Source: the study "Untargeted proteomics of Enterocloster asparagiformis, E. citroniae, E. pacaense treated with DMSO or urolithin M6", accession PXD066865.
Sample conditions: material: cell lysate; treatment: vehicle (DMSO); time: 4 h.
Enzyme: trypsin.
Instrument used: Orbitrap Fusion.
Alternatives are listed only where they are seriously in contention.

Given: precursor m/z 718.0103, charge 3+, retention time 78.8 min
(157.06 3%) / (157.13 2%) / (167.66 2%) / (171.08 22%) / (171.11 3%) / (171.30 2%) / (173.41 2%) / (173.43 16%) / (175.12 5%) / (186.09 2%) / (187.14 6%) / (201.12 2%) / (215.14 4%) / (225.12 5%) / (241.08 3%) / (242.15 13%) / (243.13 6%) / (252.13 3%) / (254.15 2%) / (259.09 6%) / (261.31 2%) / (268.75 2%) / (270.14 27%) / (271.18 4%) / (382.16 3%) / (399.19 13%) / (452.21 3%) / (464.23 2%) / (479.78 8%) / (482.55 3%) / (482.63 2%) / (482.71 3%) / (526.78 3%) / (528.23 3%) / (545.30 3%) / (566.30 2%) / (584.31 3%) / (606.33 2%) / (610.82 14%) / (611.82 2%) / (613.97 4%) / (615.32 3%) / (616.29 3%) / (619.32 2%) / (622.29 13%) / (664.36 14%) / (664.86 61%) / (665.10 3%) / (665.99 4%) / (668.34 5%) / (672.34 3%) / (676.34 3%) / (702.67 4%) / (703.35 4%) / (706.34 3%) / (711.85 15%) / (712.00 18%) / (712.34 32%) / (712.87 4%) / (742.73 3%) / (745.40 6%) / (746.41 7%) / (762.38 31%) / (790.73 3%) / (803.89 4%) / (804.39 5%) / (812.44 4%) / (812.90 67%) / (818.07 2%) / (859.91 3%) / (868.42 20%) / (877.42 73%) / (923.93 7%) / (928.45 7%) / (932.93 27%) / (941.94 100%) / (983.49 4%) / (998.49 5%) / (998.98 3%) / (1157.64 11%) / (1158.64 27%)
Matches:
  (+27.99)-QIEETTSDFDREKLQER | 90%
Theoretical neutral mass: 2151.0080 Da | Precursor mass error: +0.5 ppm | Intensity explained: 63% | Backbone bonds with an ion: 11 of 16 | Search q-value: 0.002
Fragment ions: 941.94 y(15)++ | 877.42 y(14)++ | 812.90 y(13)++ | 712.34 prec-H2O+++ iso1 | 762.38 y(12)++ | 270.14 b(2)+ | 932.93 y(15)-H2O++ | 868.42 y(14)-H2O++ | 712.00 prec-H2O+++ | 711.85 y(11)++ | 610.82 y(9)++ | 242.15 a(2)+ | 399.19 b(3)+ | 479.78 y(7)++ | 259.09 int. EE | 243.13 int. IE | 668.34 y(10)++ | 804.39 y(13)-NH3++ | 175.12 y(1)+ | 998.49 y(16)++ | 225.12 int. IE-H2O | 665.99 y(16)+++ | 215.14 int. IE-CO | 803.89 y(13)-H2O++ | 382.16 b(3)-NH3+ | 545.30 y(4)+ | 157.06 b(1)+ | 528.23 b(4)+ | 252.13 b(2)-H2O+ | 241.08 int. EE-H2O